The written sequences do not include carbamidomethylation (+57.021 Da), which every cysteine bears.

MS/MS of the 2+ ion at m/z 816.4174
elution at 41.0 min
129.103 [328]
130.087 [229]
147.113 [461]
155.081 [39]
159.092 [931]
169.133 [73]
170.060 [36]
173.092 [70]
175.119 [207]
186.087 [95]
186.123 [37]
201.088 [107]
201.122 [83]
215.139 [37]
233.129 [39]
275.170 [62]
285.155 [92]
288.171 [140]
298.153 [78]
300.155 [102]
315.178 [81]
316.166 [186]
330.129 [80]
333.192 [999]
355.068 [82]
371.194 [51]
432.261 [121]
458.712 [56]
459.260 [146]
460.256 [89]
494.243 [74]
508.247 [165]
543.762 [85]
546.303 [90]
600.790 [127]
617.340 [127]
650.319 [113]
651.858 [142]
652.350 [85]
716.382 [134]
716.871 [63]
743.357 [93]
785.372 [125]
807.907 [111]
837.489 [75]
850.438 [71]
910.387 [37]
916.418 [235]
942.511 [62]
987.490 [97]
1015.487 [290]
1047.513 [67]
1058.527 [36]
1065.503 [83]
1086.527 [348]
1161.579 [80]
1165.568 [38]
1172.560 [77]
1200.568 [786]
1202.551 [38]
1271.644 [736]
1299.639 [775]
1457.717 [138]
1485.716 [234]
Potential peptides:
  AEEVRAEMVANVWK, probability 99%
Mods: none
Elemental formula: C71H114N20O22S
Monoisotopic mass: 1630.8137 Da
Matched intensity: 80%
Bond coverage: 10 of 13
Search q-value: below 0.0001
Protein: Biotin carboxyl carrier protein (FRAAL6005, Q0RD44)
Neutral mass: 1630.820 Da
Annotation: 333.192 [y2+]; 159.092 [Imm-W]; 1200.568 [b11+]; 1299.639 [b12+]; 1271.644 [a12+]; 147.113 [y1+]; 1086.527 [b10+]; 129.103 [y1-H2O+]; 1015.487 [b9+]; 916.418 [b8+]; 1485.716 [b13+]; 130.087 [y1-NH3+]; 316.166 [y2-NH3+]; 508.247 [b9++]; 651.858 [y11++]; 1457.717 [a13+]; 716.382 [y12++]; 600.790 [b11++]; 617.340 [y5+]; 785.372 [b7+]; 432.261 [y3+]; 650.319 [b12++]; 807.907 [p-NH3++]; 201.088 [b2+]; 987.490 [a9+]; 186.087 [internal-AN]; 743.357 [b13++]; 285.155 [internal-VAN]; 546.303 [y4+]; 543.762 [b10++]; 330.129 [b3+]; 173.092 [a2+]; 1047.513 [y9+]; 458.712 [b8++]; 1058.527 [a10+]

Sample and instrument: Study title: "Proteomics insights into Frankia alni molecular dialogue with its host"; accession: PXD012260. The specimen is from Frankia alni ACN14a. The sample: strain: ACN14a. Proteolysis was carried out with trypsin. For these measurements the instrument was Q Exactive.